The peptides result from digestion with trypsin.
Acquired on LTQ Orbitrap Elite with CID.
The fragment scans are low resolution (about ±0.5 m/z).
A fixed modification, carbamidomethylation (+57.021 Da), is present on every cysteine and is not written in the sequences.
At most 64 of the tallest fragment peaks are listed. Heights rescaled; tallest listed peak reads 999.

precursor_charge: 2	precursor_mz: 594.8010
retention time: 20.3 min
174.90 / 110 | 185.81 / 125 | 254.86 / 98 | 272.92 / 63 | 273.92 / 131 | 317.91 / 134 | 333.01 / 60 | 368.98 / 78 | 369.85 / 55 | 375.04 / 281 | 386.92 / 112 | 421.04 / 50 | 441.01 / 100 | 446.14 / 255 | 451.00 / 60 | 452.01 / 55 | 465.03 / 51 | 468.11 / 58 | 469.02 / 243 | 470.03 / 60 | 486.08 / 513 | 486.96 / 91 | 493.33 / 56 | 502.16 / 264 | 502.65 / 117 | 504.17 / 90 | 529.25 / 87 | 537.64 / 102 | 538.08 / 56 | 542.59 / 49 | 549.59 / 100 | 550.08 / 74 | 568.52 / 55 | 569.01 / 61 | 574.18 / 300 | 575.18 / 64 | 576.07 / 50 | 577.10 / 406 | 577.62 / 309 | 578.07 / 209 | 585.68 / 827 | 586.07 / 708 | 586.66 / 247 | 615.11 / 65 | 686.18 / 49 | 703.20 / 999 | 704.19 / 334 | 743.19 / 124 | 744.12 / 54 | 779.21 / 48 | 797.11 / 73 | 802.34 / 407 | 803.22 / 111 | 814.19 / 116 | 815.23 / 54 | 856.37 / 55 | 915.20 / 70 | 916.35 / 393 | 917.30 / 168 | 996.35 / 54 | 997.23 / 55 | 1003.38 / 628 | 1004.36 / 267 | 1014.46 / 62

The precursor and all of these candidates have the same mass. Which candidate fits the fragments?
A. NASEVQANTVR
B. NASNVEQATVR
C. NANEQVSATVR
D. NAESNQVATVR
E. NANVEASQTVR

Choice B (NASNVEQATVR).

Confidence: 99%
Fragment annotation: y1+ +R = 174.90, y2+ +V = 273.92, y3+ +T = 375.04, y4+ +A = 446.14, y5+ +Q = 574.18, y6+ +E = 703.20, y7+ +V = 802.34, y8+ +N = 916.35, y9+ +S = 1003.38, y9++ = 502.16, y10++ +A = 537.64, b2+ +NA = 185.81, b3+ +S = 272.92, b4+ +N = 386.92, b5+ +V = 486.08, b6+ +E = 615.11, b7+ +Q = 743.19, b8+ +A = 814.19, b9+ +T = 915.20, b10+ +V = 1014.46, y6-NH3+ = 686.18, b3-H2O+ = 254.86, b4-H2O+ = 368.98, b5-H2O+ = 468.11, b5-NH3+ = 469.02, b8-NH3+ = 797.11, b10-H2O+ = 996.35, b10-NH3+ = 997.23, precursor-H2O++ = 585.68, b5-NH3+ isotope = 470.03, b5+ isotope = 486.96, y5+ isotope = 575.18, y6+ isotope = 704.19, b7+ isotope = 744.12, y7+ isotope = 803.22, b8+ isotope = 815.23, y8+ isotope = 917.30, y9+ isotope = 1004.36